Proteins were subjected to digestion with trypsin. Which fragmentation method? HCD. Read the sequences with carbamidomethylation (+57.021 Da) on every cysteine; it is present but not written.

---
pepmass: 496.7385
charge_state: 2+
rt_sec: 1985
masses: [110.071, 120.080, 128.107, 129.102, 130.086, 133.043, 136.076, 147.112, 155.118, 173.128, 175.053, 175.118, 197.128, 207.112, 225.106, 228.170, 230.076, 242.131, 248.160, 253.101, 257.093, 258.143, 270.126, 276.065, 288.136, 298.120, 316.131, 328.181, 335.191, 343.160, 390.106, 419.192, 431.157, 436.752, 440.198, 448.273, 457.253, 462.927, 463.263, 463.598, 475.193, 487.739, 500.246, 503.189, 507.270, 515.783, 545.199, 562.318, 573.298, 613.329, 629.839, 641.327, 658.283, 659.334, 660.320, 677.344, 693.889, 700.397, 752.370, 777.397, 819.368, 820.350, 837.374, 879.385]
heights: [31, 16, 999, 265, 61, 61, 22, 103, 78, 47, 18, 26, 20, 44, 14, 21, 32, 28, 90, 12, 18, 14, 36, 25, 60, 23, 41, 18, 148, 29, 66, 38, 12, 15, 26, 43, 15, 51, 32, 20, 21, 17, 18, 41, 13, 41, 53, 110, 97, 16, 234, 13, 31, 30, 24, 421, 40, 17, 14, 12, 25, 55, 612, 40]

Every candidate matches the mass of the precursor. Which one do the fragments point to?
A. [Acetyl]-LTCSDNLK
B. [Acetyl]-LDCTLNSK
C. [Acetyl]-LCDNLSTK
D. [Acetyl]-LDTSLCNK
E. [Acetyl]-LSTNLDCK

The answer is C. b and y ions matched in the spectrum: 3 for A, 5 for B, 12 for C, 3 for D and 3 for E.

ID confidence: near certain
Peaks accounted for: 128.11 is a1, 129.10 is y1-H2O, 130.09 is y1-NH3, 133.04 is immonium C(cam), 147.11 is y1, 230.08 is internal-DN, 248.16 is y2, 276.07 is internal-CD, 288.14 is a2, 298.12 is b2-H2O, 316.13 is b2, 335.19 is y3, 343.16 is internal-DNL, 390.11 is internal-CDN, 419.19 is y7++, 431.16 is b3, 448.27 is y4, 503.19 is internal-CDNL, 545.20 is b4, 562.32 is y5, 658.28 is b5, 659.33 is y6-H2O, 660.32 is y6-NH3, 677.34 is y6, 819.37 is y7-H2O, 820.35 is y7-NH3, 837.37 is y7